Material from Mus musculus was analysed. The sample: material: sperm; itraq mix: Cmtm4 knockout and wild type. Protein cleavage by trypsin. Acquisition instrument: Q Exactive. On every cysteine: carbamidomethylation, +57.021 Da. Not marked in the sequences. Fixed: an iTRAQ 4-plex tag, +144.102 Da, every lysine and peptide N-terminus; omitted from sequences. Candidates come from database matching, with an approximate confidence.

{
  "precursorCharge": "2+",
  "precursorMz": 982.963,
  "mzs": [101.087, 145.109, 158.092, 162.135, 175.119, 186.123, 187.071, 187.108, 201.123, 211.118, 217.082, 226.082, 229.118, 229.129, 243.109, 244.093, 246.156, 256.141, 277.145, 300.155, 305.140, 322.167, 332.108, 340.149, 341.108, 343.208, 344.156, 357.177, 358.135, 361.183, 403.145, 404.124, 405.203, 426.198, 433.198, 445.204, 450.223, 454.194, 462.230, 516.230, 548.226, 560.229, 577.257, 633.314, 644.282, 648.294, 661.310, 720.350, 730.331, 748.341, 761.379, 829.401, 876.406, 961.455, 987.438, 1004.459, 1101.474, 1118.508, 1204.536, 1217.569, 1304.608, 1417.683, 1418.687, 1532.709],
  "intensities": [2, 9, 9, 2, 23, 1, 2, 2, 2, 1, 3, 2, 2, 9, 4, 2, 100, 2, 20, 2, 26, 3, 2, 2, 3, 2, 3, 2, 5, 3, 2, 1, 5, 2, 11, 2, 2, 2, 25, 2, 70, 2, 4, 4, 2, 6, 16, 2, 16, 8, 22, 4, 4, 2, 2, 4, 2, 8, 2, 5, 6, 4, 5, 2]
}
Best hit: CQDLSVNQDLADTDAR
P(correct): 0.99
Elemental formula: C75[13C]3H129N24[15N]O32S | Monoisotopic mass: 1963.9027 Da | Intensity explained: 94% | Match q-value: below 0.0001 | Protein: Annexin A1 (Anxa1, P10107) | Protein positions: 189-204 | Measured neutral mass: 1963.911 Da
Ions assigned:
* 175.12 = y1 +R
* 246.16 = y2 +A
* 361.18 = y3 +D
* 462.23 = y4 +T
* 577.26 = y5 +D
* 648.29 = y6 +A
* 761.38 = y7 +L
* 876.41 = y8 +D
* 1004.46 = y9 +Q
* 1118.51 = y10 +N
* 1217.57 = y11 +V
* 1304.61 = y12 +S
* 1417.68 = y13 +L
* 1532.71 = y14 +D
* 305.14 = b1 +C
* 433.20 = b2 +Q
* 548.23 = b3 +D
* 661.31 = b4 +L
* 748.34 = b5 +S
* 961.46 = b7 +VN
* 1204.54 = b9 +QD
* 158.09 = y1-NH3
* 229.13 = y2-NH3
* 344.16 = y3-NH3
* 445.20 = y4-NH3
* 560.23 = y5-NH3
* 987.44 = y9-NH3
* 1101.47 = y10-NH3
* 644.28 = b4-NH3
* 730.33 = b5-H2O
* 829.40 = b6-H2O
* 277.15 = a1
* 405.20 = a2
* 633.31 = a4
* 720.35 = a5
* 187.07 = internal AD
* 187.11 = internal SV
* 201.12 = internal LS
* 217.08 = internal DT
* 229.12 = internal DL
* 243.11 = internal NQ
* 244.09 = internal QD
* 300.16 = internal DLA
* 332.11 = internal DTD
* 357.18 = internal QDL
* 358.14 = internal NQD
* 403.15 = internal ADTD
* 145.11 = intact tag
* 1418.69 = y13 isotope